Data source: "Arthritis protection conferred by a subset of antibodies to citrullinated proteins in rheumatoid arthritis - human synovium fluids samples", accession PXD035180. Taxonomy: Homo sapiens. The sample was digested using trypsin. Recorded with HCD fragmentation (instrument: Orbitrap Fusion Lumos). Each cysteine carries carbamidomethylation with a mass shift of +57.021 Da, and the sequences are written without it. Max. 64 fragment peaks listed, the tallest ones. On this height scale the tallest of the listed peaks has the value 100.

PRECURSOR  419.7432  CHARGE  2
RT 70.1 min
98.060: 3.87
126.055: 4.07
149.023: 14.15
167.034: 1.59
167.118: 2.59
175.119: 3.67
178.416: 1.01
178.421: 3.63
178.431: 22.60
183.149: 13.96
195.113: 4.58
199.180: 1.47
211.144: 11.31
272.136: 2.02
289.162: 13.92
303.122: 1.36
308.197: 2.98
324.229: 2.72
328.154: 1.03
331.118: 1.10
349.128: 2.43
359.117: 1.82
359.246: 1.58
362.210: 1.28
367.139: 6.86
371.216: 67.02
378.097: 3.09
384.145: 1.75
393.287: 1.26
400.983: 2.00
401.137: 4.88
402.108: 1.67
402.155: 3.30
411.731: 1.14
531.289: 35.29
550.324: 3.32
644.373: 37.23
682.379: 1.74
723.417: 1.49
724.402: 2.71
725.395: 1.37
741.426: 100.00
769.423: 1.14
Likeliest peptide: PPLIENR
Estimated confidence: confident, 98%
Modified residues: none | Molecular formula: C37H63N11O11 | Theoretical neutral mass: 837.4709 Da | Precursor mass error: +1.2 ppm | Explained intensity: 77% | Cleavages seen: 5 of 6 | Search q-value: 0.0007 | Peptide ends: one end was not made by the enzyme | Order taken from the database: I4-E5
Ion assignments: 741.426 -> y6; 371.216 -> y6++; 644.373 -> y5; 531.289 -> y4; 183.149 -> int(PL-CO); 289.162 -> y2; 211.144 -> int(PL); 195.113 -> b2; 175.119 -> y1; 550.324 -> b5; 308.197 -> b3; 324.229 -> int(PLI); 724.402 -> y6-NH3; 167.118 -> a2; 272.136 -> y2-NH3; 723.417 -> y6-H2O; 362.210 -> y6-H2O++